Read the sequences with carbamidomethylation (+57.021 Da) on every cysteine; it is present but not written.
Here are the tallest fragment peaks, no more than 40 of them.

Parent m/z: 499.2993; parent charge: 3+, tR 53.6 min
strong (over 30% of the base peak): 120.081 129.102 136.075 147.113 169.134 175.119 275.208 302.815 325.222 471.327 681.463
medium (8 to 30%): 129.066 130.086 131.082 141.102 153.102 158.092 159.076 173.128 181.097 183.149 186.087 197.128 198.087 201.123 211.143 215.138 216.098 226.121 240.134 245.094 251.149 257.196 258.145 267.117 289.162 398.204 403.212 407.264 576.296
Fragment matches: [(147.11, "y1 +K"), (275.21, "y2 +K"), (471.33, "y4 +PV"), (681.46, "y6 +PL"), (159.08, "b2 +AS"), (129.10, "y1-H2O"), (130.09, "y1-NH3"), (257.20, "y2-H2O"), (131.08, "a2"), (325.22, "internal PVK"), (407.26, "internal PLPV")]
First choice: ASQSINTLPLPVKK
Match confidence: 90%
Mods: none | Chemical formula: C67H118N18O20 | Monoisotopic mass: 1494.8770 Da | Precursor mass error: -0.6 ppm | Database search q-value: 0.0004 | Source protein: Ribosomal RNA small subunit methyltransferase E (PMI0341, B4EUS3) | Protein's organism: Proteus mirabilis | Precursor neutral mass: 1494.876 Da

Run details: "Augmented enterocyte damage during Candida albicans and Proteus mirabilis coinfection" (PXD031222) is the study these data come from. Species listed for the study: Candida albicans and Proteus mirabilis HI4320. Experimental condition: strain: HI4320; medium: KBM cell culture medium; treatment: none (unconditioned medium); time: 5 h. For digestion, trypsin was used. The instrument in this experiment was Q Exactive HF.